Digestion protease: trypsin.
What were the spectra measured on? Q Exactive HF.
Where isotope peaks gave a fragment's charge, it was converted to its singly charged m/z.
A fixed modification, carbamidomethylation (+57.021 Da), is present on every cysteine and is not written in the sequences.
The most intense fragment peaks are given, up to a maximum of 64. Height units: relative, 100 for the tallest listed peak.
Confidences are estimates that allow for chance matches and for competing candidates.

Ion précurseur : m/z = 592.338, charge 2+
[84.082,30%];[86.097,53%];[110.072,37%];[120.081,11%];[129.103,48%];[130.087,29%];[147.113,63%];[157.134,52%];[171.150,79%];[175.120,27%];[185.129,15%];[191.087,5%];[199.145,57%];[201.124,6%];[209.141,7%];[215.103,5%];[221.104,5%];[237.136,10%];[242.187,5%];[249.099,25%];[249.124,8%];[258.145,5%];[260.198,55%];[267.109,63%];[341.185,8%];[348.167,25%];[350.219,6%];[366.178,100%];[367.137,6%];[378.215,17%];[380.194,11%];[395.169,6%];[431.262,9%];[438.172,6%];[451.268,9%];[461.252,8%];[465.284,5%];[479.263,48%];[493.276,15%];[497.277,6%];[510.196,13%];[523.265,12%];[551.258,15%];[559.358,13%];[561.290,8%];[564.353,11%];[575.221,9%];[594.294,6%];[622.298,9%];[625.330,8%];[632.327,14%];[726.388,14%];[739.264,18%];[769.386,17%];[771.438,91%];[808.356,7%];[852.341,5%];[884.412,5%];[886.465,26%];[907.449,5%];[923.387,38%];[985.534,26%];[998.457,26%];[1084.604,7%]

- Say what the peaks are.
  147.113 [y1+] | 431.262 [y4+] | 559.358 [y5+] | 771.438 [y7+] | 886.465 [y8+] | 985.534 [y9+] | 493.276 [y9++] | 1084.604 [y10+] | 199.145 [b2+] | 129.103 [y1-H2O+] | 130.087 [y1-NH3+] | 258.145 [y2-NH3+] | 171.150 [a2+] | 341.185 [internal PDK] | 497.277 [internal PDKGV] | 625.330 [internal PDKGVQ] | 84.082 [immonium K-NH3]

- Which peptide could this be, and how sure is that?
  VVVDPDKGVQK
Reliability: near certain

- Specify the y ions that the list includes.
  y1, y4, y5, y7, y8, y9 and y10.

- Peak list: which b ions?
  b2.

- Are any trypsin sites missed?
  After K7; 1 in total.